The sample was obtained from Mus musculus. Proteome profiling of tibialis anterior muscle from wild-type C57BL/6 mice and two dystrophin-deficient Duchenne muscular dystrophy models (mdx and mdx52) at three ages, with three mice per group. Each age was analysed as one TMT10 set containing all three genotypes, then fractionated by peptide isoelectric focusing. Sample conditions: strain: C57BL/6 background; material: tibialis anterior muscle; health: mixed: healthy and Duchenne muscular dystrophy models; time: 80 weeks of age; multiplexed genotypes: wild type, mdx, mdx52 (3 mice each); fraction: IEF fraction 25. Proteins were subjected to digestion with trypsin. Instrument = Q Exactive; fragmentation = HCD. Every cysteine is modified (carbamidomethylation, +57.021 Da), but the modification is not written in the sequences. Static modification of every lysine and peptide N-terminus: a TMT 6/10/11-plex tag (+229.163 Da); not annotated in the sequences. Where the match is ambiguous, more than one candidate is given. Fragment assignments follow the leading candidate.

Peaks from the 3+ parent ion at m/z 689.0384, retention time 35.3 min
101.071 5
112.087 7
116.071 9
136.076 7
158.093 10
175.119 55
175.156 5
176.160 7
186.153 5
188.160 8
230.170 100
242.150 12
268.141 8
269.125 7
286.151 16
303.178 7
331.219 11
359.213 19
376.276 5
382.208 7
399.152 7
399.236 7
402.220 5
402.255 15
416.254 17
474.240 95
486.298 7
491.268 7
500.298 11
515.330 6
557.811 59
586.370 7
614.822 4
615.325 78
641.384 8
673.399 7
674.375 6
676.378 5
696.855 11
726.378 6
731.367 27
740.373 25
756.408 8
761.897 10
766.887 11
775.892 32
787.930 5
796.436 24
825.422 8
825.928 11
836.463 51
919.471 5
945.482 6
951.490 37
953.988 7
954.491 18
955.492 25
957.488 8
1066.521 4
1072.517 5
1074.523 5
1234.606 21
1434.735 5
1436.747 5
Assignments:
y1	175.119
y2	303.178
y4	515.330
y5	586.370
y6	673.399
y7	836.463
y8	951.490
y9	1066.521
y11	1234.606
y12++	796.436
b1	359.213
b2	474.240
b5++	500.298
b6++	557.811
b7++	615.325
b8++	696.855
b9++	740.373
b10++	775.892
b11++	825.422
y1-NH3	158.093
y2-NH3	286.151
y3-NH3	399.236
y12-NH3++	787.930
b9-H2O++	731.367
b10-H2O++	766.887
a1	331.219
int. LQ	242.150
int. PADD	399.152
int. DKPA	641.384
Q immonium	101.071
R-NH3 immonium	112.087
Y immonium	136.076
whole tag	230.170
b11++ 13C	825.928
Call: EDKPADDYSAVLQR (prob. 99%)
Monoisotopic mass: 2064.0893 Da | Share of listed intensity explained: 77% | Bonds covered: 12 of 13 | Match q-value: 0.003 | From protein: Sarcalumenin (Srl, Q7TQ48) | Precursor neutral mass: 2064.093 Da | Specificity: one end was not made by the enzyme | Order taken from the database: P4-A5